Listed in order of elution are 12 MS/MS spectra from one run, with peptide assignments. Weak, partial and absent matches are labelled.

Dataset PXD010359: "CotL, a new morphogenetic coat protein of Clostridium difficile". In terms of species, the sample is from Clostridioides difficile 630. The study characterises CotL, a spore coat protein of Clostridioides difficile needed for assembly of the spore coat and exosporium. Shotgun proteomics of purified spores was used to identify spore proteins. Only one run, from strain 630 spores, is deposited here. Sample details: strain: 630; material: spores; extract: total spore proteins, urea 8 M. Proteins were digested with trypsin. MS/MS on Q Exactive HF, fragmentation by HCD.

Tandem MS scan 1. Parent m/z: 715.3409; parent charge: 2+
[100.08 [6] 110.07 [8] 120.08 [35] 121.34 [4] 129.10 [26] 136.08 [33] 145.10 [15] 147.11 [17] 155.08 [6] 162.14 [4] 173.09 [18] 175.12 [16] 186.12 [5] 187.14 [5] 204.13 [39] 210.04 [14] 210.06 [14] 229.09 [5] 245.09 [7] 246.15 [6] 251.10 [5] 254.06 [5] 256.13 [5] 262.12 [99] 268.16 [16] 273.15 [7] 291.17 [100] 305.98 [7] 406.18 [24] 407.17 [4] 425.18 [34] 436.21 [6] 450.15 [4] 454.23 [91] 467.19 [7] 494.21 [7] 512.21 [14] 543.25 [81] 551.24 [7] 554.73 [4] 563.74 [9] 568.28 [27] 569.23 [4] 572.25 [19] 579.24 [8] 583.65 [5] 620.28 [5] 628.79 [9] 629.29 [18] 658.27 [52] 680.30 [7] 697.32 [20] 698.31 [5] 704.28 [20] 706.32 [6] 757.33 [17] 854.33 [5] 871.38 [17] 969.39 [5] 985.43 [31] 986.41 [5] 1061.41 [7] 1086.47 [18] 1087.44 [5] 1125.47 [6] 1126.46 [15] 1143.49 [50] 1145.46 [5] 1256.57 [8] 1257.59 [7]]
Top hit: ATIGTNNVDHC[Carbamidomethyl]AR selected as M+1 (99%)
Fragment matches:
110.07 imm. H
145.10 a2
155.08 b2-H2O
173.09 b2
175.12 y1
246.15 y2
268.16 b3-H2O
406.18 y3
543.25 y4
563.74 y10-NH3^2
572.25 y10^2
620.28 y11-NH3^2
628.79 y11^2
629.29 y11^2 iso1
658.27 y5
706.32 prec-NH3^2
757.33 y6
871.38 y7
985.43 y8
1086.47 y9
1125.47 y10-H2O
1126.46 y10-NH3
1143.49 y10
1256.57 y11

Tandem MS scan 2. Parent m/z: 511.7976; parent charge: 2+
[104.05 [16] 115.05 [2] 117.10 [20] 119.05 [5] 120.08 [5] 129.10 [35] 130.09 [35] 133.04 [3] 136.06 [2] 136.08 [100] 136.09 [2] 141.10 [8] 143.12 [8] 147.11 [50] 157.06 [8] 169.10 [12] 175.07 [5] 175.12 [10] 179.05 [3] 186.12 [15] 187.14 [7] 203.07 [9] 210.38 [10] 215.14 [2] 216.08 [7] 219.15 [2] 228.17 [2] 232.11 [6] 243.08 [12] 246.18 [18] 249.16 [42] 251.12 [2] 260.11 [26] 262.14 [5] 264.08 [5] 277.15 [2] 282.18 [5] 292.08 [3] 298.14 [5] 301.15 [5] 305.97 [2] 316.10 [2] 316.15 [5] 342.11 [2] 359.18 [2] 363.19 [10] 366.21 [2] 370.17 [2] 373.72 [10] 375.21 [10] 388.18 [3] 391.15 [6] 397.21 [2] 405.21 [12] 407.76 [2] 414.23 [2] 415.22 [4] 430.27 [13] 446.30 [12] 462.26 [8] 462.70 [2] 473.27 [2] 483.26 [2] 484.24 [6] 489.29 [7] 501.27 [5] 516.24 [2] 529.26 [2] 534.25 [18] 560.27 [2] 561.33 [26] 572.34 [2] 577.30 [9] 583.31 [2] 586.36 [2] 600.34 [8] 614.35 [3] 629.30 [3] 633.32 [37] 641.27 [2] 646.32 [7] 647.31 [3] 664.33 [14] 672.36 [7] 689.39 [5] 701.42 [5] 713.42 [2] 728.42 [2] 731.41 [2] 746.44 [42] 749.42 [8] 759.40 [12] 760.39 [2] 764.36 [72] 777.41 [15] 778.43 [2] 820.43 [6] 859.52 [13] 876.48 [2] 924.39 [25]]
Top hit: YLK[Carbamidomethyl]DSIVK (75%)
Fragment matches:
129.10 y1-H2O
130.09 y1-NH3
136.08 imm. Y
147.11 y1
175.07 DS-CO internal
203.07 DS internal
215.14 y4-NH3^2
228.17 y2-H2O
246.18 y2
249.16 a2
277.15 b2
298.14 DSI-H2O internal
301.15 K[Carbamidomethyl]D internal
316.15 DSI internal
370.17 K[Carbamidomethyl]DS-H2O internal
373.72 y6^2
388.18 K[Carbamidomethyl]DS internal
414.23 LK[Carbamidomethyl]D internal
415.22 DSIV internal
430.27 y7^2
446.30 y4
501.27 LK[Carbamidomethyl]DS internal
560.27 b4-NH3
561.33 y5
577.30 b4
646.32 b5-H2O
647.31 b5-NH3
664.33 b5
728.42 y6-H2O
746.44 y6
749.42 a6
759.40 b6-H2O
760.39 b6-NH3
777.41 b6
859.52 y7
876.48 b7

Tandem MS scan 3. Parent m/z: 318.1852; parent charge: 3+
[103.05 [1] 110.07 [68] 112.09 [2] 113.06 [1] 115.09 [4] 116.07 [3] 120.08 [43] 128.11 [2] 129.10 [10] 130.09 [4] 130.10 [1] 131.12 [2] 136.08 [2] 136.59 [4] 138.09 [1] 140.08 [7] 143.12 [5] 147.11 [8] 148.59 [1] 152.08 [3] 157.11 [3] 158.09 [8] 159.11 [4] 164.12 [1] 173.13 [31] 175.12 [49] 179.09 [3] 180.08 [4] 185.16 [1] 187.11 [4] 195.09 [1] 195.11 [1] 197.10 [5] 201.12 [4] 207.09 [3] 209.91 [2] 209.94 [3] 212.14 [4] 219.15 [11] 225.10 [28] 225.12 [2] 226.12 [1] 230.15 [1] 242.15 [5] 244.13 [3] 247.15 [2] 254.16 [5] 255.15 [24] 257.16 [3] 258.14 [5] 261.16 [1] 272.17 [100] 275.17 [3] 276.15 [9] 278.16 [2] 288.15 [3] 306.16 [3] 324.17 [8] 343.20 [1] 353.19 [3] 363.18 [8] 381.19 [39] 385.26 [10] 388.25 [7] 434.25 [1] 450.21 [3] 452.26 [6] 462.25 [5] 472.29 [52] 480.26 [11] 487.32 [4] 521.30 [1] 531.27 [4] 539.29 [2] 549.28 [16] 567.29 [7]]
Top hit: HSVGVSIPR selected as M+1 (99%)
Fragment matches:
110.07 imm. H
112.09 imm. R-NH3
136.59 y2^2
157.11 y1-H2O
158.09 y1-NH3
159.11 SV-CO internal
173.13 SI-CO internal
175.12 y1
187.11 SV internal
197.10 a2
201.12 SI internal
207.09 b2-H2O
225.10 b2
244.13 SVG internal
254.16 y2-H2O
255.15 y2-NH3
272.17 y2
306.16 b3-H2O
324.17 b3
343.20 SVGV internal
353.19 a4
363.18 b4-H2O
381.19 b4
385.26 y3
452.26 a5
462.25 b5-H2O
472.29 y4
480.26 b5
539.29 a6
549.28 b6-H2O
567.29 b6

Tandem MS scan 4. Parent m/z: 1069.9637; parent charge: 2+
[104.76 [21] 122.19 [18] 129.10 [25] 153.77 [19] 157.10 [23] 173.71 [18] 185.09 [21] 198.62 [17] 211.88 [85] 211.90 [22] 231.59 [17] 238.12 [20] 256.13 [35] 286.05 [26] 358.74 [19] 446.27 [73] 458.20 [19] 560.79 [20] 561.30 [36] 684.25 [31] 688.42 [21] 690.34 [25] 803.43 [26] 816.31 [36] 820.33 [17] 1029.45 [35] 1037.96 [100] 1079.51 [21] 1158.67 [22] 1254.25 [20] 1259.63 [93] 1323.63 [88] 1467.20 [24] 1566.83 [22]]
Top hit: SPASDDENPM[Oxidation]FELEN[Deamidated]GNKK (90%)
Fragment matches:
129.10 y1-H2O
157.10 a2
185.09 b2
238.12 b3-H2O
256.13 b3
446.27 y4
561.30 y5
684.25 b7-H2O
690.34 y6
803.43 y7
816.31 b8
1259.63 y11-CH4SO
1323.63 y11

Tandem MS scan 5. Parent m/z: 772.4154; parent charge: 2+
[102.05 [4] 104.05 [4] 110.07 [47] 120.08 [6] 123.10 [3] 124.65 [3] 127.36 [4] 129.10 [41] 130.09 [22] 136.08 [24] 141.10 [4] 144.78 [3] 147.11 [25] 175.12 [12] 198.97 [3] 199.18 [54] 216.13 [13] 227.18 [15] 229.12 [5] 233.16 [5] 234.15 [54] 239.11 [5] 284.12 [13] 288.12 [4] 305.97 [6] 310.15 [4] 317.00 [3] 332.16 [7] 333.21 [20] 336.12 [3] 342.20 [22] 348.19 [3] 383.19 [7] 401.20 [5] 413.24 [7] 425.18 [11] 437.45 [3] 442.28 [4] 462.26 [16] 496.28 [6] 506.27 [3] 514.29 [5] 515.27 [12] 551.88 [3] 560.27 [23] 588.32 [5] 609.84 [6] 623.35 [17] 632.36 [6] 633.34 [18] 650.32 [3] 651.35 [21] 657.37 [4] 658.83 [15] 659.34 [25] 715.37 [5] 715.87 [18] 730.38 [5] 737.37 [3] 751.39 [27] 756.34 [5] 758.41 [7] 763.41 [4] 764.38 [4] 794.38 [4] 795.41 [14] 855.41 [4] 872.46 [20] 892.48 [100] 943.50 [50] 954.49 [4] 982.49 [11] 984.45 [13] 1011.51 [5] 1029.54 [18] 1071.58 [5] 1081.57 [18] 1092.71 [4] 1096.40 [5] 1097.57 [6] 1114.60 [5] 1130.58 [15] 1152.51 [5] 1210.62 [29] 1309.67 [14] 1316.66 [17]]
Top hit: IIDATHPYAVEVSK selected as M+1 (99%)
Fragment matches:
102.05 imm. E
110.07 imm. H
129.10 y1-H2O
130.09 y1-NH3
136.08 imm. Y
147.11 y1
199.18 a2
216.13 y2-H2O
227.18 b2
229.12 ID internal
234.15 y2
239.11 TH internal
288.12 DAT internal
310.15 ATH internal
332.16 PYA internal
333.21 y3
342.20 b3
401.20 IDAT internal
413.24 b4
425.18 DATH internal
462.26 y4
496.28 b5-H2O
506.27 y9-H2O^2
514.29 b5
515.27 y9^2
560.27 PYAVE internal
623.35 a6
632.36 y6
633.34 b6-H2O
650.32 y12-NH3^2
651.35 b6
658.83 y12^2
659.34 PYAVEV internal
715.37 y13^2
715.87 y13^2 iso1
730.38 b7-H2O
763.41 prec-NH3^2
795.41 y7
892.48 y8
982.49 b9
1011.51 y9-H2O
1029.54 y9
1081.57 b10
1130.58 y10
1210.62 b11
1309.67 b12
1316.66 y12

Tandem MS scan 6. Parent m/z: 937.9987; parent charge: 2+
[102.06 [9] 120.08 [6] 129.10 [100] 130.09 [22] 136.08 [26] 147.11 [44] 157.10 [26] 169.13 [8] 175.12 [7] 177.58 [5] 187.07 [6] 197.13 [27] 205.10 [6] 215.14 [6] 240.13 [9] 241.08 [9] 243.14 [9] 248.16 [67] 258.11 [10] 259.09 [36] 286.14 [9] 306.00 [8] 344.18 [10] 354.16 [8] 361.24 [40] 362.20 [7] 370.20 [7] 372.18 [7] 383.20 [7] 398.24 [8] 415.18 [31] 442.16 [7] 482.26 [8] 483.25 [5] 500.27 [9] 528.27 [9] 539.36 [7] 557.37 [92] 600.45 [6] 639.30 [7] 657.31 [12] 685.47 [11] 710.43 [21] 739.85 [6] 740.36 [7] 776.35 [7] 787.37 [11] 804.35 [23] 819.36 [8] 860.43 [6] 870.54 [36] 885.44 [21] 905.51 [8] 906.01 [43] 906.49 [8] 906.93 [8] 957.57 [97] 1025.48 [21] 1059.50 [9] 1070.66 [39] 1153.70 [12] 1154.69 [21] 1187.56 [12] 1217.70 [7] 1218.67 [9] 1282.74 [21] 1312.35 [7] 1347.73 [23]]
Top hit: GVEELEM[Oxidation]ISGQKPVITK selected as M+1 (99%)
Fragment matches:
102.06 imm. E
129.10 a2
130.09 y1-NH3
147.11 y1
157.10 b2
169.13 PV-CO internal
197.13 PV internal
215.14 IT internal
241.08 EE-H2O internal
243.14 EL internal
248.16 y2
259.09 EE internal
286.14 b3
354.16 EEL-H2O internal
361.24 y3
372.18 EEL internal
415.18 b4
500.27 a5
528.27 b5
539.36 y5-H2O
557.37 y5
639.30 b6-H2O
657.31 b6
685.47 y6
776.35 a7
804.35 b7
870.54 y8
957.57 y9
1070.66 y10
1153.70 y11-CH4SO
1217.70 y11
1282.74 y12-CH4SO

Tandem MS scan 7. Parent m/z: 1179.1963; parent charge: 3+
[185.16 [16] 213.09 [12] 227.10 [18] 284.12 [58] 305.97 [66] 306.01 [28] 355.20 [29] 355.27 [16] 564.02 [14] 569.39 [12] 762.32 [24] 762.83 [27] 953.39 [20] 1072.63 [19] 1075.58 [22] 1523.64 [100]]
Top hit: IVGISSHPGQVYGC[Carbamidomethyl]SSPEGVPDVC[Carbamidomethyl]VQEDSSMEK selected as M+1 (60%)
Fragment matches:
185.16 a2
284.12 PEG internal
762.32 y13^2
762.83 y13^2 iso1
953.39 y8
1075.58 b11
1523.64 y13

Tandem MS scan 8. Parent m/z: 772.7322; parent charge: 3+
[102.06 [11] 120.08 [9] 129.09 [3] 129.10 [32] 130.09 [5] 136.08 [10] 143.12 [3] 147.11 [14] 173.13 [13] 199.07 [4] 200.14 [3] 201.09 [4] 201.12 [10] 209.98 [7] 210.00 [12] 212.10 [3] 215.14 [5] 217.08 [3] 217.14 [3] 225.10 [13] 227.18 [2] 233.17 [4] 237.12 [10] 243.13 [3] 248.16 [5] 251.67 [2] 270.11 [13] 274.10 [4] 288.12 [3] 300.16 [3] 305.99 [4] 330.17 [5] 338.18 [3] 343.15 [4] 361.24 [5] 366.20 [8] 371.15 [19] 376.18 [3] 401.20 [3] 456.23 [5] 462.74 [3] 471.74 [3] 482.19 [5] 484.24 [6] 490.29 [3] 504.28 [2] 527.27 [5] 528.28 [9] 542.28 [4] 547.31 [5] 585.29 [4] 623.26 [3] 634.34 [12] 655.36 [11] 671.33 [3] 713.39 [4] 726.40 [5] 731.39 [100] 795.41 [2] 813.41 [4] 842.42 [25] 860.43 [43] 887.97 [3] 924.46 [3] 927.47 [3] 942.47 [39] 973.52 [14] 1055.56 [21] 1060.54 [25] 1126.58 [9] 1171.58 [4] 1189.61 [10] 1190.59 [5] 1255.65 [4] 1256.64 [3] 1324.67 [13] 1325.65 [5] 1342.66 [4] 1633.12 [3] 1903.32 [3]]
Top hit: KAPNMIASELAESIEPSGEITK selected as M+1 (99%)
Fragment matches:
102.06 imm. E
129.10 y1-H2O
130.09 y1-NH3
147.11 y1
173.13 SI-CO internal
199.07 SE-H2O internal
200.14 b2
201.09 AE internal
201.12 SI internal
212.10 PN internal
215.14 IT internal
217.08 SE internal
243.13 EL internal
248.16 y2
270.11 ASE-H2O internal
274.10 SGE internal
288.12 ASE internal
300.16 GEI internal
330.17 SEL internal
343.15 PNM internal
361.24 y3
366.20 y7^2
371.15 EPSG internal
401.20 IASE internal
462.74 b9-H2O^2
471.74 b9^2
484.24 PSGEI internal
490.29 y4
527.27 PNMIA internal
528.28 b10^2
542.28 b5
547.31 y5
585.29 PSGEIT internal
634.34 y6
655.36 b6
713.39 y7-H2O
726.40 b7
731.39 y7
795.41 y15^2
842.42 y8-H2O
860.43 y8
924.46 b9-H2O
942.47 b9
973.52 y9
1055.56 b10
1060.54 y10
1126.58 b11
1171.58 y11-H2O
1189.61 y11
1324.67 b13-H2O
1325.65 b13-NH3
1342.66 b13

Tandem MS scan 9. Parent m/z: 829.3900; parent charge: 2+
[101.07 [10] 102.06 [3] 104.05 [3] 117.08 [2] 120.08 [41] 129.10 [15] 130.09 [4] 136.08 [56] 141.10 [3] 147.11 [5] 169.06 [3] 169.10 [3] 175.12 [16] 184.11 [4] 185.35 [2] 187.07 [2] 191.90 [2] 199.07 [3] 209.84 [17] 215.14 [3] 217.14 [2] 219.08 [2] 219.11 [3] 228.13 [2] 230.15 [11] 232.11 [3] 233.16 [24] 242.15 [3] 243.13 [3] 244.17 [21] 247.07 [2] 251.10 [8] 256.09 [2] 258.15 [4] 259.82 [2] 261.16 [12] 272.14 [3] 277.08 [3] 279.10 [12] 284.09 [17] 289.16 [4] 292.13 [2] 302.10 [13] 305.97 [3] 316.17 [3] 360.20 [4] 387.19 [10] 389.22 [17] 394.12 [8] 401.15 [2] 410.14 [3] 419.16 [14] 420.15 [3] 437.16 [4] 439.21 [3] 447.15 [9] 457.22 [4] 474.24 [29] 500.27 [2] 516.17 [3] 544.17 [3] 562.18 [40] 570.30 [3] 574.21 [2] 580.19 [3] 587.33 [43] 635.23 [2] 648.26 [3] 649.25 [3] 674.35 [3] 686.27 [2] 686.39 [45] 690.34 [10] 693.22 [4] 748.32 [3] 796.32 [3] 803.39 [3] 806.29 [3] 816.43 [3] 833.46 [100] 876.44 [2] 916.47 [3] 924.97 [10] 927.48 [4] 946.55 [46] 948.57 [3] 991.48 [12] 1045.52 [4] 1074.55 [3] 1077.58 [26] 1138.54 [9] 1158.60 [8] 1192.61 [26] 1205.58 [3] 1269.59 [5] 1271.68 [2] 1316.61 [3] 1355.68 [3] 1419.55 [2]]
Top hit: EGDYDMLFVINANR selected as M+1 (99%)
Fragment matches:
102.06 a1
104.05 imm. M
120.08 imm. F
136.08 imm. Y
169.06 b2-H2O
175.12 y1
187.07 b2
219.08 DM-CO internal
228.13 IN internal
233.16 LF-CO internal
247.07 DM internal
251.10 DY-CO internal
261.16 LF internal
272.14 y2-NH3
279.10 DY internal
284.09 b3-H2O
289.16 y2
302.10 b3
360.20 y3
394.12 DYD internal
410.14 YDM internal
447.15 b4-H2O
457.22 y4-NH3
474.24 y4
562.18 b5-H2O
570.30 y5-NH3
580.19 b5
587.33 y5
686.39 y6
693.22 b6-H2O
806.29 b7-H2O
816.43 y7-NH3
833.46 y7
946.55 y8
1077.58 y9
1192.61 y10
1355.68 y11

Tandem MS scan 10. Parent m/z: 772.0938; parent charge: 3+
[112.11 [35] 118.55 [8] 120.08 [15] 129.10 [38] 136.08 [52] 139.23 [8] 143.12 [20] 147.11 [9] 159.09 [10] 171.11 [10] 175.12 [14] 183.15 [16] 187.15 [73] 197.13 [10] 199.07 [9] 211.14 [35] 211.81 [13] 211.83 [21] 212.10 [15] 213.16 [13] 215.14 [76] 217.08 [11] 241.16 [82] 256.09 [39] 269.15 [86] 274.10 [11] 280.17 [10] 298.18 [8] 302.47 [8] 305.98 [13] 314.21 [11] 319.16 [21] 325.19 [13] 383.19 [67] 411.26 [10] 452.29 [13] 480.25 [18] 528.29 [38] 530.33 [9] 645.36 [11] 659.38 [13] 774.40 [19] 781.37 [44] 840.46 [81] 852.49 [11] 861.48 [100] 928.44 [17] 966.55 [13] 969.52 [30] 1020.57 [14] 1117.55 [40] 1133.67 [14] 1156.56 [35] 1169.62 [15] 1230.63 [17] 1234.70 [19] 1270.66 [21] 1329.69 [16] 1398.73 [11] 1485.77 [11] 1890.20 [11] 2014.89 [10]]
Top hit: [Delta:H(2)C(2)]-IENPLPLLQTTVEPSKPQQR (90%)
Fragment matches:
112.11 a1
175.12 y1
183.15 PL-CO internal
211.14 PL internal
212.10 NP internal
241.16 a2
269.15 b2
383.19 b3
480.25 b4
528.29 y4
840.46 y7
852.49 y15-H2O^2
861.48 y15^2
966.55 y17^2
969.52 y8
1169.62 y10
1270.66 y11
1398.73 y12

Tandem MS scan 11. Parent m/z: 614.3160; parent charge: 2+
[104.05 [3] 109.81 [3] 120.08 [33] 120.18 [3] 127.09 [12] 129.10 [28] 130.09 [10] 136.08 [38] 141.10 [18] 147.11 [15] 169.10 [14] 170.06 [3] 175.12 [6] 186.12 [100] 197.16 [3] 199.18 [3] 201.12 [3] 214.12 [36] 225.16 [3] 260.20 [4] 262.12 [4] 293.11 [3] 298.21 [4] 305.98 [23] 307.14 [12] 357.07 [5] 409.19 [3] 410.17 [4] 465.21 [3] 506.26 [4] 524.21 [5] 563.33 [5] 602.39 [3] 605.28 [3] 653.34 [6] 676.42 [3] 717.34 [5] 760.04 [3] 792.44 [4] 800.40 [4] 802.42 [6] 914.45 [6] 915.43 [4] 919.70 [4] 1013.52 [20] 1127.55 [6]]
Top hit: NVVNFFDMIK selected as M+1 (99%)
Fragment matches:
104.05 imm. M
120.08 imm. F
129.10 y1-H2O
130.09 y1-NH3
147.11 y1
186.12 a2
214.12 b2
260.20 y2
262.12 NF internal
409.19 NFF internal
410.17 FFD internal
506.26 y4
524.21 NFFD internal
653.34 y5
800.40 y6
914.45 y7
1013.52 y8

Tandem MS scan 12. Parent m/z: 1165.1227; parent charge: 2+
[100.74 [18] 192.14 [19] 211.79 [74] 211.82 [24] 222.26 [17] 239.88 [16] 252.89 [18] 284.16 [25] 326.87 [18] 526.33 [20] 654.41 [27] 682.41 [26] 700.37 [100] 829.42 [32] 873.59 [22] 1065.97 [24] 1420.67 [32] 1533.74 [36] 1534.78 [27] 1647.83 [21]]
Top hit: IGVGELLLIDYDVVEPSNLNR selected as M+1 (90%)
Fragment matches:
682.41 b7
700.37 y6
829.42 y7
1420.67 y12
1533.74 y13